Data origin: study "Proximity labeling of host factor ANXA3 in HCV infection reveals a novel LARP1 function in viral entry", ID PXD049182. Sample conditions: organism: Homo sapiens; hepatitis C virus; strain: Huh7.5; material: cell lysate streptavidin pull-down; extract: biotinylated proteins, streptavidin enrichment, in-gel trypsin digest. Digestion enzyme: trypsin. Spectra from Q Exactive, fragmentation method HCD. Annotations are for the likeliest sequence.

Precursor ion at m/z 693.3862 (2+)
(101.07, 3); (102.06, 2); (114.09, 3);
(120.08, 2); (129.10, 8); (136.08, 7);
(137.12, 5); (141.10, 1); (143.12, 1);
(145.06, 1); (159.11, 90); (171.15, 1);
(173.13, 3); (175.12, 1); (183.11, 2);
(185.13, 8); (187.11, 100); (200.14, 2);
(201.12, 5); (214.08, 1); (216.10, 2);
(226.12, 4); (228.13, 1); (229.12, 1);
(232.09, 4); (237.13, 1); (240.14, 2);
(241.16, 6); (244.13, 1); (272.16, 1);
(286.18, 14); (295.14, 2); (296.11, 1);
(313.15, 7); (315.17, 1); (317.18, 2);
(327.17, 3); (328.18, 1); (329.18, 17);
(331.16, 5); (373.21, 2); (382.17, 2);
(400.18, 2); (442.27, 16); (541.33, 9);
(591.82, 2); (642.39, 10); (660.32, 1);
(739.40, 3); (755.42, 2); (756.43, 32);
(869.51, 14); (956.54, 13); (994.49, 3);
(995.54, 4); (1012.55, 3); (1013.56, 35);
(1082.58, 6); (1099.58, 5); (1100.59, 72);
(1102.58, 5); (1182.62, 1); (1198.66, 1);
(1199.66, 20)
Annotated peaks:
| m/z | ion |
|---|---|
| 185.13 | y1 |
| 272.16 | y2 |
| 329.18 | y3 |
| 442.27 | y4 |
| 541.33 | y5 |
| 642.39 | y6 |
| 756.43 | y7 |
| 869.51 | y8 |
| 956.54 | y9 |
| 1013.56 | y10 |
| 1100.59 | y11 |
| 1199.66 | y12 |
| 187.11 | b2 |
| 286.18 | b3 |
| 373.21 | b4 |
| 739.40 | y7-NH3 |
| 1082.58 | y11-H2O |
| 591.82 | y12-NH3++ |
| 159.11 | a2 |
| 145.06 | int. SG |
| 173.13 | int. SI-CO |
| 183.11 | int. SI-H2O |
| 200.14 | int. IN-CO |
| 201.12 | int. SI |
| 214.08 | int. SGS-H2O |
| 216.10 | int. NT |
| 226.12 | int. VSG-H2O |
| 228.13 | int. IN |
| 232.09 | int. SGS |
| 244.13 | int. VSG |
| 315.17 | int. SIN |
| 331.16 | int. VSGS |
Possible sequences:
#1 SVVSGSINTVLGSR(+10.01): near certain
Calculated mass: 1384.7550 Da
Mass error: +2.1 ppm
Backbone bonds with an ion: 12 of 13
Stretches of unproven order: S1-V2